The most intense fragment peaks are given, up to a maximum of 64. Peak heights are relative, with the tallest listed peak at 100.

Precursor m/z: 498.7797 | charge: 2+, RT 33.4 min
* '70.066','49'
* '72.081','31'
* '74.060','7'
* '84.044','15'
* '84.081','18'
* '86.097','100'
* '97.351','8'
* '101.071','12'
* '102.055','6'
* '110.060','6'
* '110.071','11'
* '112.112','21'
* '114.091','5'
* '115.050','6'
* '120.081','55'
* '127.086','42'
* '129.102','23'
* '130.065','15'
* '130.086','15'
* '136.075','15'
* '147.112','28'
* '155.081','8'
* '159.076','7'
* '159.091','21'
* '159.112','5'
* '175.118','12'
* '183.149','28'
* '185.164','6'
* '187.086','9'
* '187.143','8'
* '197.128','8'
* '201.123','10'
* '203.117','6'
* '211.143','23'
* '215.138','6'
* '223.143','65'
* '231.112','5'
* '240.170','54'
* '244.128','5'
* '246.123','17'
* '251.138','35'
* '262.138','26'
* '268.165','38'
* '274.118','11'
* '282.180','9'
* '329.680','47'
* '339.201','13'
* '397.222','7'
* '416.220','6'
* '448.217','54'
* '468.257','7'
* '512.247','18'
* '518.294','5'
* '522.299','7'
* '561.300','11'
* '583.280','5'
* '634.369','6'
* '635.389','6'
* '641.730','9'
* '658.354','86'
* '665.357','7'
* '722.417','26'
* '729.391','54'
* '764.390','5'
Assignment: [Delta:H(2)C(2)]-QLAPIWDK (prob. 90%)
Monoisotopic mass: 995.5440 Da; Explained intensity: 66%; Protein's organism: Canis lupus; Observed mass: 995.545 Da; Stretches of unproven order: none
Explained peaks:
* '70.066','49' imm P
* '72.081','31' unassigned
* '74.060','7' unassigned
* '84.044','15' imm Q-NH3
* '84.081','18' imm K-NH3
* '86.097','100' imm L/I
* '97.351','8' unassigned
* '101.071','12' imm Q
* '102.055','6' unassigned
* '110.060','6' unassigned
* '110.071','11' unassigned
* '112.112','21' unassigned
* '114.091','5' unassigned
* '115.050','6' unassigned
* '120.081','55' unassigned
* '127.086','42' a(1)
* '129.102','23' y(1)-H2O
* '130.065','15' unassigned
* '130.086','15' y(1)-NH3
* '136.075','15' unassigned
* '147.112','28' y(1)
* '155.081','8' b(1)
* '159.076','7' unassigned
* '159.091','21' imm W
* '159.112','5' unassigned
* '175.118','12' unassigned
* '183.149','28' int PI-CO
* '185.164','6' unassigned
* '187.086','9' unassigned
* '187.143','8' unassigned
* '197.128','8' unassigned
* '201.123','10' unassigned
* '203.117','6' unassigned
* '211.143','23' int PI
* '215.138','6' unassigned
* '223.143','65' unassigned
* '231.112','5' unassigned
* '240.170','54' a(2)
* '244.128','5' y(2)-H2O
* '246.123','17' unassigned
* '251.138','35' b(2)-NH3
* '262.138','26' y(2)
* '268.165','38' b(2)
* '274.118','11' unassigned
* '282.180','9' int LAP
* '329.680','47' y(5)^2+
* '339.201','13' b(3)
* '397.222','7' int PIW
* '416.220','6' unassigned
* '448.217','54' y(3)
* '468.257','7' int APIW
* '512.247','18' int PIWD
* '518.294','5' unassigned
* '522.299','7' unassigned
* '561.300','11' y(4)
* '583.280','5' unassigned
* '634.369','6' unassigned
* '635.389','6' unassigned
* '641.730','9' unassigned
* '658.354','86' y(5)
* '665.357','7' unassigned
* '722.417','26' unassigned
* '729.391','54' y(6)
* '764.390','5' unassigned

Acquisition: The sample was prepared from Canis lupus lupus. Protein digestion was performed with trypsin. What were the spectra measured on? Q Exactive.